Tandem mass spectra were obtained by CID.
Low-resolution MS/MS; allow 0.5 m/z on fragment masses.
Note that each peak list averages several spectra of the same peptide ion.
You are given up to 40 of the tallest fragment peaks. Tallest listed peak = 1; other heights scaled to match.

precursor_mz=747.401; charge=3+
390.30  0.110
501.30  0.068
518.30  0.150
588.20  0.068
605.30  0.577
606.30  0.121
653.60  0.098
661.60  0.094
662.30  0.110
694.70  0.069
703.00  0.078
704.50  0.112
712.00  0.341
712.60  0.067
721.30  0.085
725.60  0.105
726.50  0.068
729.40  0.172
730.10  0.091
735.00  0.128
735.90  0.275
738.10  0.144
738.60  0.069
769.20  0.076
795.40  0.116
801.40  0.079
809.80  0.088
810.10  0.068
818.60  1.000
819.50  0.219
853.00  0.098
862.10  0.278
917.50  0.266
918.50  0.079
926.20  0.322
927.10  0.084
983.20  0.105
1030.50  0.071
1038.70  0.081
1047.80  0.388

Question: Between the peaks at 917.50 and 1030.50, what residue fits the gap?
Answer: Subtraction gives 113.00, which matches the residue mass of leucine or isoleucine (L/I) (113.08).

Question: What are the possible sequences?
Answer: DKPQIASQAVTALVNVSQNEK 0.99

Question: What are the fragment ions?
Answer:
390.30,y3+
501.30,y4-NH3+
518.30,y4+
605.30,y5+
606.30,y5+ isotope
653.60,b6+ or b13-H2O++
662.30,b13++
703.00,b14-H2O++
704.50,y6+
712.00,b14++
769.20,b15++
801.40,y7-NH3+
809.80,b16-H2O++
818.60,y7+ or b16++
862.10,b17++
917.50,y8+
918.50,y8+ isotope
926.20,b18++
983.20,b19++
1030.50,y9+
1038.70,b10+
1047.80,b20++

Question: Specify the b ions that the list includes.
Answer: b10, b13, b14, b15, b17, b18, b19 and b20.

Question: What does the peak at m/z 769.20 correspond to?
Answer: The m/z 769.20 peak is b15++, meaning the first 15 residues (DKPQIASQAVTALVN), charge 2+.